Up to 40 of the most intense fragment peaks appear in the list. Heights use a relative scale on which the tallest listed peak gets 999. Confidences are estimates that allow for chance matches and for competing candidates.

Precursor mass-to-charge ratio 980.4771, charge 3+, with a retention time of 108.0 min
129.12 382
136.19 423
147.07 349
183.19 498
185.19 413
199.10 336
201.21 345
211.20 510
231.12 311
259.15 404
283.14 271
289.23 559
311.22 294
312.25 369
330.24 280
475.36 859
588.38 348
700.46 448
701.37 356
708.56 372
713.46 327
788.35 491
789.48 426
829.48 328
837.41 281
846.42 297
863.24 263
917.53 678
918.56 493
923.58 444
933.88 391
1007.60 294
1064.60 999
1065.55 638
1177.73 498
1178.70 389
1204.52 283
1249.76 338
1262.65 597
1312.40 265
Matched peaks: y(1) +K 147.07, y(3) +AA 289.23, y(4) +W 475.36, y(5) +I 588.38, y(7) +SL 788.35, y(8) +E 917.53, y(9) +F 1064.60, y(10) +I 1177.73, y(16)²⁺ 933.88, b(8) 700.46, b(9) +E 829.48, b(17)²⁺ 846.42, b(15)-H2O²⁺ 708.56, b(17)-H2O²⁺ 837.41, a(2) or y(1)-H2O 129.12, y(8) 13C 918.56, y(9) 13C 1065.55, y(10) 13C 1178.70
Rank 1: VGAGSQTVETGSETEEEAIFESLIWAAK 90%
Calculated monoisotopic mass: 2938.4084 Da; Cleavages seen: 12 of 27; Protein: G-protein coupled receptor-associated sorting protein 1 (Gprasp1, Q5U4C1); Species: Mus musculus; Stretches of unproven order: V1-V8, T10-S12, E13-E17, S22-L23

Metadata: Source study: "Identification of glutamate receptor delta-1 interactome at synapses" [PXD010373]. Species sampled: Mus musculus. The sample: strain: Swiss; material: brain synaptic membrane fraction; time: postnatal day 15; extract: immunoprecipitation, on-bead tryptic digest. Protein cleavage by trypsin. Setup: Orbitrap Fusion Lumos, HCD. The fragment scans are low resolution (about ±0.5 m/z).